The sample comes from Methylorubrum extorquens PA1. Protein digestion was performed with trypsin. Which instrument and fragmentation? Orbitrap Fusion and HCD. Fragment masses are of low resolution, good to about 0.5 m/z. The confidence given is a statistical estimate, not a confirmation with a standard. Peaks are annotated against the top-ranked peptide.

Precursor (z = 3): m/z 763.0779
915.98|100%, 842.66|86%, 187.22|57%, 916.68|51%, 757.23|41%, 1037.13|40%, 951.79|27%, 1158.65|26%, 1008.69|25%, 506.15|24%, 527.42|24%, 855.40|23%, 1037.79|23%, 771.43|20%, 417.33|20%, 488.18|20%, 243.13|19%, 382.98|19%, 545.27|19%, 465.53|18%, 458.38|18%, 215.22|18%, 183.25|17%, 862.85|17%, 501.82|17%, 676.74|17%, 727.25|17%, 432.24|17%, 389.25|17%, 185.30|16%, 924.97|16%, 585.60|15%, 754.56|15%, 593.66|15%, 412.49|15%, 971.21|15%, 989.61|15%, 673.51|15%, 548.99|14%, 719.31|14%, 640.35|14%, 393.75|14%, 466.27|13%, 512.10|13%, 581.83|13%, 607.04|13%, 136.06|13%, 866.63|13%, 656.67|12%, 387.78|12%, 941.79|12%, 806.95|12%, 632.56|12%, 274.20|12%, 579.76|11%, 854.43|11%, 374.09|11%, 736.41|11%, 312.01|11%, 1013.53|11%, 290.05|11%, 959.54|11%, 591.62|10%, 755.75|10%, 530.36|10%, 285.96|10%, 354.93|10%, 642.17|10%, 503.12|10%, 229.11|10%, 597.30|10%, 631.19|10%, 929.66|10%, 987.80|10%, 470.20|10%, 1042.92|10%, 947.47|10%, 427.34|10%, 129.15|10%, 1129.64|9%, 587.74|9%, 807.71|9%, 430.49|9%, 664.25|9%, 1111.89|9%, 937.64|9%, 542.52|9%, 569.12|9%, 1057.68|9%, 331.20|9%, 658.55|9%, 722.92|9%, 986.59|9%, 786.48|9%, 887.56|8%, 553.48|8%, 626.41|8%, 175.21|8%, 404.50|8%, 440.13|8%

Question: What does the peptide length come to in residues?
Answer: 21 residues in total.

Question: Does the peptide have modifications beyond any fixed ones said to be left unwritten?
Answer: Modifications to report: none.

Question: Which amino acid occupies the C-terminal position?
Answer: Arginine, R.

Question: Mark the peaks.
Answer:
175.21	y1 +R
274.20	y2 +V
331.20	y3 +G
432.24	y4 +T
545.27	y5 +L
1158.65	y10
579.76	y10 2+
771.43	y13 2+ +NRI
842.66	y15 2+ +AA
915.98	y16 2+ +F
951.79	y17 2+ +A
1008.69	y18 2+ +N
1037.13	y19 2+ +G
215.22	b2 +TL
1129.64	b11
187.22	a2
757.23	prec-H2O 3+

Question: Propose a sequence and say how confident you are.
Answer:
* TLGNAFAANRIPQAWMLTGVR (confidence 99%)